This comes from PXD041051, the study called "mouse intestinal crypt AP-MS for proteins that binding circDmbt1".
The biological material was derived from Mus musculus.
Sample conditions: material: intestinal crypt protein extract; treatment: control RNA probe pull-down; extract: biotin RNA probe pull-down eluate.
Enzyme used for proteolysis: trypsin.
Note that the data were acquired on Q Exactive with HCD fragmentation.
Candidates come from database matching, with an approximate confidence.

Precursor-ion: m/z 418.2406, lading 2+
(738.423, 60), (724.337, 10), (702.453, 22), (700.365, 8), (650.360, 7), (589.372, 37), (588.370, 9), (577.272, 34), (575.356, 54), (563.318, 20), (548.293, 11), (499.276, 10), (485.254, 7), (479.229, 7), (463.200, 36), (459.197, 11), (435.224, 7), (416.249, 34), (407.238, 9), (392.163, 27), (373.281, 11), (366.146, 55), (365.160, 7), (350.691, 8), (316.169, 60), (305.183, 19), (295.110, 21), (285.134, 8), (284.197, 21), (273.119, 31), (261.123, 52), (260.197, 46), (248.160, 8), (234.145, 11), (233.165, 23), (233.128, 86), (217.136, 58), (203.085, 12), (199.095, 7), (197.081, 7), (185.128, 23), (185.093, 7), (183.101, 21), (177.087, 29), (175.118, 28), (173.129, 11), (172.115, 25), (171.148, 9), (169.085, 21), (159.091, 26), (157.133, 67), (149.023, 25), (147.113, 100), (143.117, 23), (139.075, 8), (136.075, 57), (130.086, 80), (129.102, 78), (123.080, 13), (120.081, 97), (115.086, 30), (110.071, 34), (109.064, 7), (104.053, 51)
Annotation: [(147.113, "y1"), (260.197, "y2"), (373.281, "y3"), (575.356, "y5"), (738.423, "y6"), (261.123, "b2"), (392.163, "b3"), (463.200, "b4"), (129.102, "y1-H2O"), (130.086, "y1-NH3"), (233.128, "a2"), (316.169, "int MAL"), (366.146, "int YMA"), (479.229, "int YMAL"), (104.053, "imm(M)"), (136.075, "imm(Y)")]
Matches:
1. PYMALLK (99%)
PTMs: none
Molecular formula: C40H66N8O9S
Precursor mass error: -0.8 ppm
Share of listed intensity explained: 47%
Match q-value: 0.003
Protein's organism: Mus musculus
Precursor neutral mass: 834.467 Da